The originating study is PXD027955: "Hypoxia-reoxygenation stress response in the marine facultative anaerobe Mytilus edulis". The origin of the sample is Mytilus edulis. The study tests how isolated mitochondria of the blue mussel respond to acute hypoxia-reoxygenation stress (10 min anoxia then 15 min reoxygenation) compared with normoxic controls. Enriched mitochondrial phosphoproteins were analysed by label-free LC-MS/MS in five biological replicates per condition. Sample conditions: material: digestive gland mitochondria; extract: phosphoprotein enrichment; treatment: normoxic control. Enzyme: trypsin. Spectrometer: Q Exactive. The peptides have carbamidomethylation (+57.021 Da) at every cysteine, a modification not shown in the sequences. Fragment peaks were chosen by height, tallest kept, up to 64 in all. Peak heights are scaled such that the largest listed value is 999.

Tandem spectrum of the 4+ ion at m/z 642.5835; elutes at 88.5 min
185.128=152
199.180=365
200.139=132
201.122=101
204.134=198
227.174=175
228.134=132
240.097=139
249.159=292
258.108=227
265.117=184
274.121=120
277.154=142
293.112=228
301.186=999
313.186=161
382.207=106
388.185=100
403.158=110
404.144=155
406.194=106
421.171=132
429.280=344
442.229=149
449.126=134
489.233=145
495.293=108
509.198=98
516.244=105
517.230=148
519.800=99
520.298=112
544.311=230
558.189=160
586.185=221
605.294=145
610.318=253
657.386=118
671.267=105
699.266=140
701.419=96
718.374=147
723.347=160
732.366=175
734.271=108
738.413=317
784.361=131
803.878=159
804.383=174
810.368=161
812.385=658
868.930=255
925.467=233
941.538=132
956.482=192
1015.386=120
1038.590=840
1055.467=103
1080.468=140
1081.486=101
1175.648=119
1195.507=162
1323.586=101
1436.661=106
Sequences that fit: {"ALQEYILICCQHPGGGLIDKPGK": 0.99}
Molecular formula: C113H183N31O33S2 | Monoisotopic mass: 2566.3036 Da | Matched intensity: 71% | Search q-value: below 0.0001 | Source protein: Protein farnesyltransferase subunit beta (MEDL_48015, A0A8S3U3K2) | Protein positions: 323-345 | Measured neutral mass: 2566.305 Da | Order not shown by the fragments: A1-L2, C10-Q11, G14-L17, G22-K23
Marked peaks: 185.128 is b2, 199.180 is internal IL-CO, 204.134 is y2, 227.174 is internal IL, 228.134 is internal GGL, 240.097 is internal QE-H2O, 249.159 is internal YI-CO, 258.108 is internal QE, 265.117 is internal EY-CO, 274.121 is internal IC, 277.154 is internal YI, 293.112 is internal EY, 301.186 is y3, 313.186 is b3, 382.207 is internal PGGGL, 388.185 is internal EYI-H2O, 403.158 is internal QEY-H2O, 406.194 is internal EYI, 421.171 is internal QEY, 429.280 is y4, 442.229 is b4, 449.126 is internal CCQ, 495.293 is internal PGGGLI, 519.800 is y11++, 520.298 is y11++ isotope, 544.311 is y5, 586.185 is internal CCQH, 605.294 is b5, 657.386 is y6, 718.374 is b6, 732.366 is y14++, 803.878 is y15-NH3++, 804.383 is y15-NH3++ isotope, 812.385 is y15++, 868.930 is y16++, 925.467 is y17++, 941.538 is y10, 1038.590 is y11, 1175.648 is y12